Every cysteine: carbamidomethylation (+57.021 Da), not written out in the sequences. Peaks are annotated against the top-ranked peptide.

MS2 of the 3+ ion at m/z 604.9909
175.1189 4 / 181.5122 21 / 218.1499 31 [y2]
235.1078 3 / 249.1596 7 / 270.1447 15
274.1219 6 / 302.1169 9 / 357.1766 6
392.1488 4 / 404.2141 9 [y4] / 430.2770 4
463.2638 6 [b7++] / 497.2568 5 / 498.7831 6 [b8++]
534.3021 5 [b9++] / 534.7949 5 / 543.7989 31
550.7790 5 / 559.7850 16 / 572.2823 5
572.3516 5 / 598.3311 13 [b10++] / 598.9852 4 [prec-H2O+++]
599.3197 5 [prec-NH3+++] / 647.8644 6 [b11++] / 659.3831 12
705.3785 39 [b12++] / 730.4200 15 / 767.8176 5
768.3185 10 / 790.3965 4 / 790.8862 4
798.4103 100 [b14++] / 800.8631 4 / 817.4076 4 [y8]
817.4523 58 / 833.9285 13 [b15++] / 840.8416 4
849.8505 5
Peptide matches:
- RRLEELQAAQVDADAK: high
Mods: none | Molecular formula: C75H129N25O27 | Calculated mass: 1811.9490 Da | Matched intensity: 47% | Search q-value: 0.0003 | Species: Chlamydomonas reinhardtii

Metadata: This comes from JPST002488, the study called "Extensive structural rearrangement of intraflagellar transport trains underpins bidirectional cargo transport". The sample under study is from Chlamydomonas reinhardtii. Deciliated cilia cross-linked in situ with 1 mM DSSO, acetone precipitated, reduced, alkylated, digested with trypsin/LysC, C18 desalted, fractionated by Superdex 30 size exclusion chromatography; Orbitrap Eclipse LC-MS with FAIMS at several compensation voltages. Recorded for this sample: strain: CC-4422 (dhc1b-3, mt+); genotype: dhc1b-3 temperature-sensitive dynein-2 heavy chain mutant; material: cilia; treatment: 34 °C for 10 hours, in situ DSSO cross-linking; medium: Tris-acetate-phosphate (TAP); extract: DSSO cross-linked peptides, size exclusion chromatography fraction; fraction: SEC B12. Protease: trypsin. The instrument was Orbitrap Eclipse.